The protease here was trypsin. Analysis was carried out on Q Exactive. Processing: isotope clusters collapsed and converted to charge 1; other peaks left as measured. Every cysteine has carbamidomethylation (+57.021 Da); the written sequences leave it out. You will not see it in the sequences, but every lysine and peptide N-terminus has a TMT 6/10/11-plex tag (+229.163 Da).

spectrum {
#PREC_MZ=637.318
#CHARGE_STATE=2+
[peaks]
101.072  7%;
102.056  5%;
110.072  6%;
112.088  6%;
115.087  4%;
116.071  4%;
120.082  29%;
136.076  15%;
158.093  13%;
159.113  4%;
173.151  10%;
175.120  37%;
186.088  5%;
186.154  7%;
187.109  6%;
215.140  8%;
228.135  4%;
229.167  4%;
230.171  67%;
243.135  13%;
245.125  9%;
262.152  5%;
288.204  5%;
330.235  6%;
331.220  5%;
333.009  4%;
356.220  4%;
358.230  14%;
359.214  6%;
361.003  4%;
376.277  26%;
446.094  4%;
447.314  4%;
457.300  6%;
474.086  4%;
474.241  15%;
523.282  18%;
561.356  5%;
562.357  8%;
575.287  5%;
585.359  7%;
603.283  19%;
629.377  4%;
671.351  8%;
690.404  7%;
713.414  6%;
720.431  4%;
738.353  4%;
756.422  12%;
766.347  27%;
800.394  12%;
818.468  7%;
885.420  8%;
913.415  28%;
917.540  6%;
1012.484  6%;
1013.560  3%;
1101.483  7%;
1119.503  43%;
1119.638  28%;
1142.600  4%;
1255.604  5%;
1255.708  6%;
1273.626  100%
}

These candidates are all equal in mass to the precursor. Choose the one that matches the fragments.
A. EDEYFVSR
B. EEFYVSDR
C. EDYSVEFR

Option A.

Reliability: very high
Ion assignments: precursor at 1273.626, intact tag at 230.171, y1 at 175.120, immonium F at 120.082, b5 at 913.415, b4 at 766.347, b3 at 603.283, b2 at 474.241, immonium Y at 136.076, y1-NH3 at 158.093, y6 at 800.394, y2-NH3 at 245.125, a5 at 885.420, y5 at 671.351, immonium R-NH3 at 112.088, b1 at 359.214, b6 at 1012.484, a1 at 331.220, y2 at 262.152, a3 at 575.287, immonium E at 102.056, a4 at 738.353